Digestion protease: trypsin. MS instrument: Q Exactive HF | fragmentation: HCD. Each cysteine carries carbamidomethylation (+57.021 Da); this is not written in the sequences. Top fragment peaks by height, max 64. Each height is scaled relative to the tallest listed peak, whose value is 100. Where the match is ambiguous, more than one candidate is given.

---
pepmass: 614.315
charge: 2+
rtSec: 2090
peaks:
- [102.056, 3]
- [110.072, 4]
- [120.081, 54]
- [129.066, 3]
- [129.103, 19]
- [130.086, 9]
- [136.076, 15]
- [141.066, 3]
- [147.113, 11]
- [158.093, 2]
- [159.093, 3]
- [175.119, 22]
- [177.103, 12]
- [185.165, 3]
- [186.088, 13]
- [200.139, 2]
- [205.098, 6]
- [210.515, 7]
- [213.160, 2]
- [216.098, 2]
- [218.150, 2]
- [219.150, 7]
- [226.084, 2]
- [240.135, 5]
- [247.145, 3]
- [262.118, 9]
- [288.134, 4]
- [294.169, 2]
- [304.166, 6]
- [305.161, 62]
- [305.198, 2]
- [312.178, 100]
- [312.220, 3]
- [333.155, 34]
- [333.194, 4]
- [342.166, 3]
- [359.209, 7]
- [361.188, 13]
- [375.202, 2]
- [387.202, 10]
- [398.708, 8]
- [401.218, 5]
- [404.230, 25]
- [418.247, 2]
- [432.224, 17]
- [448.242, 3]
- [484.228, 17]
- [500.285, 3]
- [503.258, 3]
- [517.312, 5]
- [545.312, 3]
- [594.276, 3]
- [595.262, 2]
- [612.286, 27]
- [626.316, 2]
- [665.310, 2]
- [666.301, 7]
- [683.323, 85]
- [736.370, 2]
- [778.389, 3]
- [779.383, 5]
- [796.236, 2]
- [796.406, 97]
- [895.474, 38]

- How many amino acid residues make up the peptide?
  It contains 12 residues.

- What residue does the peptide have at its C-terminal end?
  Arginine, written R.

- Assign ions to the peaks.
  175.119	y1 +R
312.178	y2 +H
484.228	y4 +GD
612.286	y5 +Q
683.323	y6 +A
342.166	y6++
796.406	y7 +L
398.708	y7++
895.474	y8 +V
448.242	y8++
129.066	b2 +AG
186.088	b3 +G
333.155	b4 +F
432.224	b5 +V
545.312	b6 +L
294.169	y2-H2O
594.276	y5-H2O
595.262	y5-NH3
665.310	y6-H2O
666.301	y6-NH3
779.383	y7-NH3
158.093	a3
305.161	a4
404.230	a5
517.312	a6
177.103	int(GF-CO)
185.165	int(VL-CO)
205.098	int(GF)
213.160	int(VL)
219.150	int(FV-CO)
247.145	int(FV)
262.118	int(GGF)
304.166	int(GFV)
361.188	int(GGFV)
110.072	imm. H
120.081	imm. F

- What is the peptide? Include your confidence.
  AGGFVLAQGDHR
Est. probability: 99%
Close rivals: -